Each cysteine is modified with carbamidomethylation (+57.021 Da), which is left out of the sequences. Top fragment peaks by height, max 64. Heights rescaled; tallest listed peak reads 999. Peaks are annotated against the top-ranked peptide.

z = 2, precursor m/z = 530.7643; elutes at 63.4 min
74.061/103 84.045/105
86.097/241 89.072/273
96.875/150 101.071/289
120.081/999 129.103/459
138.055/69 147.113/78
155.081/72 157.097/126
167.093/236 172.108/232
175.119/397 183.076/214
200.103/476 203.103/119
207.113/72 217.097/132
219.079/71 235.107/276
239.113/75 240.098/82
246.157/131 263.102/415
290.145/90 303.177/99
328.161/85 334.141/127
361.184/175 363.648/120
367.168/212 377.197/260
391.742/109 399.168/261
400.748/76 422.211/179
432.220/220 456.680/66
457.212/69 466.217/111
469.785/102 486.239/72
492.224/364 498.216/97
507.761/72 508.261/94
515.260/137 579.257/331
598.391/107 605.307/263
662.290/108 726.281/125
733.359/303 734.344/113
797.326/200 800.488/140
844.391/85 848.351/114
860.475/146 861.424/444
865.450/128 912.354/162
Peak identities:
  175.119 y1+ +R
  246.157 y2+ +A
  377.197 y3+ +M
  492.224 y4+ +N[+0.9840]
  605.307 y5+ +L
  733.359 y6+ +Q
  861.424 y7+ +Q
  200.103 b2+ +AQ
  328.161 b3+ +Q
  844.391 y7-NH3+
  183.076 b2-NH3+
  172.108 a2+
  84.045 Q-NH3 immonium
  86.097 L/I immonium
  101.071 Q immonium
Best match: AQQQLN[+0.9840]MAR (secure)
Cleavages seen: 7 of 8
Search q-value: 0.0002
Precursor neutral mass: 1059.514 Da

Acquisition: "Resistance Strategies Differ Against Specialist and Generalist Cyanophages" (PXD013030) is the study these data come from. Conditions of this sample: organism: Synechococcus; treatment: cyanophage infection. The sample was digested using trypsin. Tandem mass spectra were obtained on Q Exactive by means of HCD fragmentation.